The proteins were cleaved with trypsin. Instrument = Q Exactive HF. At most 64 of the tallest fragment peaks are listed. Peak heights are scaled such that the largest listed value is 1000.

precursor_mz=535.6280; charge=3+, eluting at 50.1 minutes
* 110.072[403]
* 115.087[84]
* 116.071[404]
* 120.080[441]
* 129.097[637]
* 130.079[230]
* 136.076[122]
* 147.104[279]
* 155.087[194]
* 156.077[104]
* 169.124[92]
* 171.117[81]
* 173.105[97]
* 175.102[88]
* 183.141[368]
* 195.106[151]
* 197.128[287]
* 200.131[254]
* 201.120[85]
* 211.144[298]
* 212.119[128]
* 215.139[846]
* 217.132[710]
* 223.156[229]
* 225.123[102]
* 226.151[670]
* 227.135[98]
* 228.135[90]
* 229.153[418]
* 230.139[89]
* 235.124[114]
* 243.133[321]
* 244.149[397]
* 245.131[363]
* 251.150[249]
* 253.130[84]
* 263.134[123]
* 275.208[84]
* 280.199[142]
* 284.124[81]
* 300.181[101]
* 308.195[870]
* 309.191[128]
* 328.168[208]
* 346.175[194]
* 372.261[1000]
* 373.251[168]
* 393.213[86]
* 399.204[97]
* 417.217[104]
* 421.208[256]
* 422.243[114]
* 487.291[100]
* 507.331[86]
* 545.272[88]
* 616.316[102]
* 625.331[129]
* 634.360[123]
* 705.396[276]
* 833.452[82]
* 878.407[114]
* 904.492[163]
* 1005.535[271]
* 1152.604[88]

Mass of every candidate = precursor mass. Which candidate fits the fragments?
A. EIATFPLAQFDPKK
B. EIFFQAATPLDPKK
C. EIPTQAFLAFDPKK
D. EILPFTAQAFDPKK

Chosen: D (EILPFTAQAFDPKK). The counts of b and y ions that match are 7 for A, 5 for B, 7 for C and 12 for D.

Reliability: 0.99
Identified fragments: 275.208 -> y2 | 372.261 -> y3 | 487.291 -> y4 | 244.149 -> y4++ | 634.360 -> y5 | 705.396 -> y6 | 833.452 -> y7 | 904.492 -> y8 | 1005.535 -> y9 | 1152.604 -> y10 | 625.331 -> y11++ | 243.133 -> b2 | 616.316 -> y11-H2O++ | 225.123 -> b2-H2O | 215.139 -> a2 | 328.168 -> internal PFT-H2O | 346.175 -> internal PFT | 417.217 -> internal PFTA | 545.272 -> internal PFTAQ | 120.080 -> imm. F